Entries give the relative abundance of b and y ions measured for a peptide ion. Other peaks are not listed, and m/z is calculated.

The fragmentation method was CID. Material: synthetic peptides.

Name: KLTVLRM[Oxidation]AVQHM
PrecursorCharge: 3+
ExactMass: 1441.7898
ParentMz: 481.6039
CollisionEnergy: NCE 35
masses: [150.06,172.12,208.09,242.19,278.20,287.12,293.14,343.23,356.25,415.18,429.77,442.30,444.71,465.28,501.25,514.24,514.82,550.79,555.39,578.85,585.28,601.31,647.38,657.85,711.49,732.32,858.52,888.42,929.56,1001.50,1028.63,1100.57,1156.69]
heights: [2,1,1,2,1,7,1,1,1,2,1,2,3,3,4,1,3,5,2,12,2,41,24,100,1,1,1,1,1,1,2,1,1]
ion: ["y1+","b3++","y3++","b2+","b5++","y2+","y5++","b3+","b6++","y3+","b7++","b4+","y7++","b8++","y8++","y4+","b9++","y9++","b5+","b10++","y5+","y10++","b11++","y11++","b6+","y6+","b7+","y7+","b8+","y8+","b9+","y9+","b10+"]

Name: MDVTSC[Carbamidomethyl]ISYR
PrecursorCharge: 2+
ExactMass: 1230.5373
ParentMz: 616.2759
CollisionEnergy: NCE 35
masses: [175.12,247.07,338.18,346.14,393.18,425.21,443.71,447.19,493.24,534.22,538.30,550.76,694.25,698.33,785.36,807.34,886.41,894.37,985.48,1057.43,1100.50]
heights: [1,30,26,29,1,52,2,20,15,7,20,3,5,40,76,20,100,14,38,6,12]
ion: ["y1+","b2+","y2+","b3+","y6++","y3+","y7++","b4+","y8++","b5+","y4+","y9++","b6+","y5+","y6+","b7+","y7+","b8+","y8+","b9+","y9+"]

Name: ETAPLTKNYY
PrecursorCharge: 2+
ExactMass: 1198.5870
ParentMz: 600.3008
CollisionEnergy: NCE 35
masses: [182.08,231.10,302.13,344.67,345.14,371.21,399.19,401.21,428.23,449.74,459.19,485.26,509.76,512.27,535.78,587.28,613.32,688.33,741.41,801.41,855.46,898.47,969.50,1018.52]
heights: [29,5,17,2,19,1,1,2,2,88,4,37,74,8,2,32,6,40,3,5,15,100,14,54]
ion: ["y1+","b2+","b3+","y5++","y2+","b7++","b4+","y6++","b8++","y7++","y3+","y8++","b9++","b5+","y9++","y4+","b6+","y5+","b7+","y6+","b8+","y7+","y8+","b9+"]

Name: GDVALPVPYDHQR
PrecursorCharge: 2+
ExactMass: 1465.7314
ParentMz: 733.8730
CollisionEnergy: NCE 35
masses: [272.12,303.18,343.16,408.19,440.24,456.25,457.73,506.25,553.30,555.26,562.80,582.79,598.31,647.85,652.37,705.36,718.33,749.42,815.38,912.48,914.45,1011.50,1027.51,1124.58,1164.57,1195.62,1292.63,1294.69]
heights: [3,1,8,5,3,16,1,8,2,2,9,1,3,16,8,2,1,1,35,1,3,100,1,4,1,1,1,1]
ion: ["b3+","y2+","b4+","y6++","y3+","b5+","y7++","y8++","b6+","y4+","y9++","b11++","y10++","y11++","b7+","y12++","y5+","b8+","y6+","b9+","y7+","y8+","b10+","y9+","b11+","y10+","b12+","y11+"]

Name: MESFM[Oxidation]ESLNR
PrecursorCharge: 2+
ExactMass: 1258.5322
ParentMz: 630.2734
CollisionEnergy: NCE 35
masses: [261.09,289.16,348.12,383.18,402.25,456.72,489.28,495.19,500.23,564.75,618.32,642.23,765.36,771.27,858.30,912.42,971.38,999.46,1085.43,1128.50]
heights: [26,12,9,7,12,4,27,3,21,7,31,3,36,6,4,21,5,100,4,6]
ion: ["b2+","y2+","b3+","y6++","y3+","y7++","y4+","b4+","y8++","y9++","y5+","b5+","y6+","b6+","b7+","y7+","b8+","y8+","b9+","y9+"]